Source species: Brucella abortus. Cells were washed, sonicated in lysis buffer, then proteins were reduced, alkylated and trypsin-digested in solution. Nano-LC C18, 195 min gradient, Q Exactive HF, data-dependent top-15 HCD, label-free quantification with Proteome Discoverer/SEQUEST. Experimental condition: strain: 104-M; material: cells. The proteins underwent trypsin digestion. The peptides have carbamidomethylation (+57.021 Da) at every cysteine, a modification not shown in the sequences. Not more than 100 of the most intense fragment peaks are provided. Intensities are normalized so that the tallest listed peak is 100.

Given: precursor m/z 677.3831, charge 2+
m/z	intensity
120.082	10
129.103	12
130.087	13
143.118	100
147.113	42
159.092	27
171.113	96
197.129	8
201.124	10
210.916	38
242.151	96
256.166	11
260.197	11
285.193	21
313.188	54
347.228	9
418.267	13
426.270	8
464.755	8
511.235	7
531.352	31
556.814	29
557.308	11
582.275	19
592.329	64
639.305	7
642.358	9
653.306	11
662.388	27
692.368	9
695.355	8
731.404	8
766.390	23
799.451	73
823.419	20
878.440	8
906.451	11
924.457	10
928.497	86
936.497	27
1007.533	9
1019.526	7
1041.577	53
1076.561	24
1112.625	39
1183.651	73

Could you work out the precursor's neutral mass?
It is 1352.752 Da, since (m/z − 1.00728) × 2 gives that value.

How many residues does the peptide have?
13 residues in total.

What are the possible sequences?
AVAAIEHMIASLK
ID confidence: very strong, 99%

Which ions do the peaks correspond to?
129.103 y(1)-H2O | 130.087 y(1)-NH3 | 143.118 a(2) | 147.113 y(1) | 171.113 b(2) | 201.124 int SL | 242.151 b(3) | 256.166 int AAI | 260.197 y(2) | 285.193 a(4) | 313.188 b(4) | 347.228 y(3) | 418.267 y(4) | 426.270 b(5) | 464.755 y(8)^2 | 511.235 int IEHM | 531.352 y(5) | 556.814 y(10)^2 | 592.329 y(11)^2 | 662.388 y(6) | 692.368 b(7) | 799.451 y(7) | 823.419 b(8) | 928.497 y(8) | 936.497 b(9) | 1007.533 b(10) | 1041.577 y(9) | 1076.561 b(11)-H2O | 1112.625 y(10) | 1183.651 y(11)

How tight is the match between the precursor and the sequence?
m/z (calc) = 677.3816; error = +2.2 ppm.